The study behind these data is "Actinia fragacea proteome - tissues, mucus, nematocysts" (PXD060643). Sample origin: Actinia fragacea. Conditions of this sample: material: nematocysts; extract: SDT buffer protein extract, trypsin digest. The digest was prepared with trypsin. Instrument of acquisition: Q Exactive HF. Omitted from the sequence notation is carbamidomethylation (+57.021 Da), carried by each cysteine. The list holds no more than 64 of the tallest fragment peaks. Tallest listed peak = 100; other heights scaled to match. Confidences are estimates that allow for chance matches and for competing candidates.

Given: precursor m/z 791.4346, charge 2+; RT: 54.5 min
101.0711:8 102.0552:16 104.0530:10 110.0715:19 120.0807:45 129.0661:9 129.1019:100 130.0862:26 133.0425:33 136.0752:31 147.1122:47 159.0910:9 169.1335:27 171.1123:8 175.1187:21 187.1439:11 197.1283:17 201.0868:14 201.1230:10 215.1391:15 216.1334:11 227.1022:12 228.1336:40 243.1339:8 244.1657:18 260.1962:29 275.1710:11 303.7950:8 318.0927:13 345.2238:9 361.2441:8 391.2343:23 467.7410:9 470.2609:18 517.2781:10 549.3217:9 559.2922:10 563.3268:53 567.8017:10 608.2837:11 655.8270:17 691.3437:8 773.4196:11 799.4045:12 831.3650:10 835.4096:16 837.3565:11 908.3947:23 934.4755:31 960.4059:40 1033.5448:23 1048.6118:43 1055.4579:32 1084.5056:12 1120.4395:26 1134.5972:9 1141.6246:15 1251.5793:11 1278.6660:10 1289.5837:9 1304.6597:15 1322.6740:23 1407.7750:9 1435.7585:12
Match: FRGPFTEVVTSTLK (99%)
Modifications: none | Chemical formula: C73H116N18O21 | Monoisotopic mass: 1580.8562 Da | Error: -1.0 ppm | Share of listed intensity explained: 36% | Bonds covered: 7 of 13 | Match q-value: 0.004 | Protein match: Vesicle-associated membrane protein-associated protein B-like (LOC116292475, A0A6P8HL52) | Position in protein: 18-31 | Precursor neutral mass: 1580.855 Da | Order not shown by the fragments: F1-E7
Ions assigned: {"y1-H2O+": 129.1019, "y1+": 147.1122, "Imm-F": 120.0807, "b8+": 934.4755, "y2+": 260.1962, "y1-NH3+": 130.0862, "b12+": 1322.6740, "b9+": 1033.5448, "Imm-E": 102.0552, "b7+": 835.4096, "b12-H2O+": 1304.6597, "b13+": 1435.7585, "b9++": 517.2781, "b10++": 567.8017, "b10-NH3++": 559.2922, "b10+": 1134.5972, "y5+": 549.3217, "b8++": 467.7410, "y3+": 361.2441}
Probably mixed in: ELREDMGECPVFANDGCPFK/3 at m/z 791.01, with b2+ 243.1339, y3+ 391.2343, y5+ 608.2837, b7+ 831.3650, y7+ 837.3565, y8+ 908.3947, b8+ 960.4059, y9+ 1055.4579, b9+ 1120.4395, y11+ 1251.5793